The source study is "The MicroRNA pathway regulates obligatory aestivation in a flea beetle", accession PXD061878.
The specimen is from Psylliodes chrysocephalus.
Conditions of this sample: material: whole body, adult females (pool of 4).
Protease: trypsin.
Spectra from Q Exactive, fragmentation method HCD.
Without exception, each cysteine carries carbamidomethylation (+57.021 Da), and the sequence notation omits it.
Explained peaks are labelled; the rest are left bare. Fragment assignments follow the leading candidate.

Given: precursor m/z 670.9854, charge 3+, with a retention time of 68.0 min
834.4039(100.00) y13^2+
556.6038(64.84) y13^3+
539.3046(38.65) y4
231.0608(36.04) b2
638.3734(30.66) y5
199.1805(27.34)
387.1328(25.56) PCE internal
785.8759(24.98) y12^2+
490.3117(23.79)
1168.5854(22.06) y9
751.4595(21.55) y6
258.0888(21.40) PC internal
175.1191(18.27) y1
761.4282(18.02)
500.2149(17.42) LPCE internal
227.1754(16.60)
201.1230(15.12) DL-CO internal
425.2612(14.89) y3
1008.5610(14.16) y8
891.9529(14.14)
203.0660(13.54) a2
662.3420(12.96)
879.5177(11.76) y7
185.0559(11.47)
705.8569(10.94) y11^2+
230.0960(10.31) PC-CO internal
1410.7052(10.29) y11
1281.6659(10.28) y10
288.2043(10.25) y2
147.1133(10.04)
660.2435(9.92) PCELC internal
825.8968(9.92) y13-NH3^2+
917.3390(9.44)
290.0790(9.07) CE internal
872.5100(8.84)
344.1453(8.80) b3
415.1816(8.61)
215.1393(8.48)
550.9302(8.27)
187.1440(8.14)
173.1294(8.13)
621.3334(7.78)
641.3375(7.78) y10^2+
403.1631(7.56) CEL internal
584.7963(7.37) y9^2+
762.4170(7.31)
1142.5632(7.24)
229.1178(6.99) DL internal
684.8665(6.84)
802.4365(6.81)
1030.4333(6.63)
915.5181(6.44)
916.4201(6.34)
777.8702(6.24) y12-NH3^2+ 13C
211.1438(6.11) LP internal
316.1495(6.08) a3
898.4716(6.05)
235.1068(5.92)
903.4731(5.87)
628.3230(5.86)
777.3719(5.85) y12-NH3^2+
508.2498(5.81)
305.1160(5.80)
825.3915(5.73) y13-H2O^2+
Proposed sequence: DDLPCELCEQLVNHLR - 0.99
PTMs: only the fixed ones; Calculated monoisotopic mass: 2009.9299 Da; Mass error: +2.2 ppm; Cleavages seen: 14 of 15; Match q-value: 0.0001; Source protein: Pulmonary surfactant-associated protein B (PSYICH_LOCUS5570, A0A9P0CT77); Measured neutral mass: 2009.934 Da; Residues the ladder does not order: none